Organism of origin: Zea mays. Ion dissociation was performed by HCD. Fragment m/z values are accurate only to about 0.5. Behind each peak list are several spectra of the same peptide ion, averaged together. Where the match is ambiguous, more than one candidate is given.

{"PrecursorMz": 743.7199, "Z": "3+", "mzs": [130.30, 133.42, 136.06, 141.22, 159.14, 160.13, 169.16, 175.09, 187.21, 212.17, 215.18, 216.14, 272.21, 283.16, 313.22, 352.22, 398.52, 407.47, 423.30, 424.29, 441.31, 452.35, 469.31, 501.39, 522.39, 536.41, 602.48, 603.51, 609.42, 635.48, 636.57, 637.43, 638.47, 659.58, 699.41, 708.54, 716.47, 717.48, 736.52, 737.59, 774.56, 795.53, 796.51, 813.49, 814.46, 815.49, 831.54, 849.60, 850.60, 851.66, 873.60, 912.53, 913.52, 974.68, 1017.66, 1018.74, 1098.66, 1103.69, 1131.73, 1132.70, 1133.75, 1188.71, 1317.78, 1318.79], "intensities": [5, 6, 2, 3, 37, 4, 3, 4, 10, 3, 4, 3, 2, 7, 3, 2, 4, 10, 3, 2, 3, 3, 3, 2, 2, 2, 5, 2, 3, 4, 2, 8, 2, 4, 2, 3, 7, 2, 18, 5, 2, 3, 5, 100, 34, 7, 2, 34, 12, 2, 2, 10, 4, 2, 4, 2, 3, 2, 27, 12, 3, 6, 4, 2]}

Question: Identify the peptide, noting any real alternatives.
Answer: TLVADHVIPANWVPNTYYR
Confidence: very high

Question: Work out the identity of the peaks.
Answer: {"159.14": "Imm-W", "187.21": "a2+", "215.18": "b2+", "407.47": "y6++", "501.39": "y3+", "602.48": "y4+", "603.51": "y4+ 13C", "637.43": "b6+", "638.47": "b6+ 13C", "659.58": "b12++", "699.41": "y5-NH3+", "708.54": "a7+", "716.47": "y5+", "717.48": "y5+ 13C", "736.52": "b7+", "737.59": "b7+ 13C", "795.53": "y6-H2O+", "813.49": "y6+", "814.46": "y6+ 13C", "831.54": "b8-H2O+", "849.60": "b8+", "850.60": "b8+ 13C", "912.53": "y7+", "913.52": "y7+ 13C", "1017.66": "b10+", "1018.74": "b10+ 13C", "1098.66": "y8+", "1131.73": "b11+", "1132.70": "b11+ 13C", "1317.78": "b12+", "1318.79": "b12+ 13C"}

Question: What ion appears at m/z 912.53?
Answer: m/z 912.53 represents y7+, namely the last 7 residues (VPNTYYR), charge 1+.

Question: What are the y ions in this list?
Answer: y3, y4, y5, y6, y7 and y8.

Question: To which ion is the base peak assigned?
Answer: m/z 813.49 = y6+; the last 6 residues (PNTYYR), charge 1+.